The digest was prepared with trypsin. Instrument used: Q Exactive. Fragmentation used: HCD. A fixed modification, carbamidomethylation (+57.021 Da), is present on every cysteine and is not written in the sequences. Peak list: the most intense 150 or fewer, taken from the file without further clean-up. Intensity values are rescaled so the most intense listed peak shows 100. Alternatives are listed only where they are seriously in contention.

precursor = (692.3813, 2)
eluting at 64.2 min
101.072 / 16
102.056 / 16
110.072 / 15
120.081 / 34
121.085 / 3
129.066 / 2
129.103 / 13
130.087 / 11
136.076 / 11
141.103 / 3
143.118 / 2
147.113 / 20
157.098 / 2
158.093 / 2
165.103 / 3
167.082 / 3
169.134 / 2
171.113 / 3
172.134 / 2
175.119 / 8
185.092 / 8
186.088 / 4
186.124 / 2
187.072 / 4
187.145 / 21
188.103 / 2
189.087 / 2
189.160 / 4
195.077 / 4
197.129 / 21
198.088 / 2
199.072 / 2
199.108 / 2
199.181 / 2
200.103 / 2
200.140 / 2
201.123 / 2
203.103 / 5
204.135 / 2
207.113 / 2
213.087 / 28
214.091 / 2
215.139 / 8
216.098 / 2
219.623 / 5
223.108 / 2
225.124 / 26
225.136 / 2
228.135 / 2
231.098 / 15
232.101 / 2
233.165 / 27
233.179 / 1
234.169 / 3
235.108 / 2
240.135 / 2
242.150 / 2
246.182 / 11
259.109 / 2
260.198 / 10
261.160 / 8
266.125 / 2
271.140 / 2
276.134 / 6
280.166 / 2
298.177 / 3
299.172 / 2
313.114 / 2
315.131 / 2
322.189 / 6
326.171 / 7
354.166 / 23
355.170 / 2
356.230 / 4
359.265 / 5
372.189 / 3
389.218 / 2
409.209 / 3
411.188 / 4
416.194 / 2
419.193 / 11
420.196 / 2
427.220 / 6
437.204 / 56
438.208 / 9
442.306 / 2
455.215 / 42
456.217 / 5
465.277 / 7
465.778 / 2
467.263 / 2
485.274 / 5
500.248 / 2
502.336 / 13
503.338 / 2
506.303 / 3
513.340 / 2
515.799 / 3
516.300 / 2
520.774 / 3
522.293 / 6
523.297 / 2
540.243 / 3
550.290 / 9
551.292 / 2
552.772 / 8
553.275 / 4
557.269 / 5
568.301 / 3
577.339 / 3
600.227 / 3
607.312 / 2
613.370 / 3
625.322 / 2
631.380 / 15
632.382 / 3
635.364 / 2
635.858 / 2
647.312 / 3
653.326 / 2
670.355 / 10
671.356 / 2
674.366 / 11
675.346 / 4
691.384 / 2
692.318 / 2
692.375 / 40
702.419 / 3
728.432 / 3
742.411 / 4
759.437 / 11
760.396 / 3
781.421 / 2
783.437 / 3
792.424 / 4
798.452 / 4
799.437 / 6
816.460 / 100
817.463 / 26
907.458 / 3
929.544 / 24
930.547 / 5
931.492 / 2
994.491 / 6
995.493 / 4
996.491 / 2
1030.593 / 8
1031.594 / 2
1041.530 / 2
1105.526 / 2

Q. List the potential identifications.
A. {"[Gln->pyro-Glu]-QLETLGQEK[GG]LK": "99%"}

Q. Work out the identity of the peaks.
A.
* 147.113 = y1 +K
* 260.198 = y2 +L
* 502.336 = y3 +K[GG]
* 631.380 = y4 +E
* 759.437 = y5 +Q
* 816.460 = y6 +G
* 929.544 = y7 +L
* 465.277 = y7 2+
* 1030.593 = y8 +T
* 515.799 = y8 2+
* 225.124 = b2 +[Gln->pyro-Glu]-QL
* 354.166 = b3 +E
* 455.215 = b4 +T
* 568.301 = b5 +L
* 625.322 = b6 +G
* 129.103 = y1-H2O
* 130.087 = y1-NH3
* 613.370 = y4-H2O
* 742.411 = y5-NH3
* 798.452 = y6-H2O
* 799.437 = y6-NH3
* 207.113 = b2-H2O
* 437.204 = b4-H2O
* 550.290 = b5-H2O
* 607.312 = b6-H2O
* 197.129 = a2
* 326.171 = a3
* 427.220 = a4
* 692.375 = precursor 2+
* 143.118 = internal LG-CO
* 158.093 = internal GQ-CO
* 171.113 = internal LG
* 186.088 = internal GQ
* 187.145 = internal TL-CO
* 203.103 = internal ET-CO
* 213.087 = internal ET-H2O
* 215.139 = internal TL
* 231.098 = internal ET
* 299.172 = internal LGQ
* 315.131 = internal GQE
* 356.230 = internal K[GG]L
* 372.189 = internal EK[GG]
* 467.263 = internal EK[GG]L-H2O
* 485.274 = internal EK[GG]L
* 500.248 = internal QEK[GG]
* 557.269 = internal GQEK[GG]
* 101.072 = Q immonium
* 102.056 = E immonium
* 214.091 = internal ET-H2O 13C
* 232.101 = internal ET 13C
* 355.170 = b3 13C
* 438.208 = b4-H2O 13C
* 456.217 = b4 13C
* 465.778 = y7 2+ 13C
* 503.338 = y3 13C
* 516.300 = y8 2+ 13C
* 551.292 = b5-H2O 13C
* 632.382 = y4 13C
* 817.463 = y6 13C
* 930.547 = y7 13C
* 1031.594 = y8 13C

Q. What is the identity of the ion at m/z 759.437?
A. m/z 759.437 is assigned as y5, that is, the last 5 residues (QEKLK), charge 1+.

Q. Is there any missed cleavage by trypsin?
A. No missed cleavages.

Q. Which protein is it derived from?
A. Keratin, type II cytoskeletal 8 (KRT8, P05787), residues 150 to 160.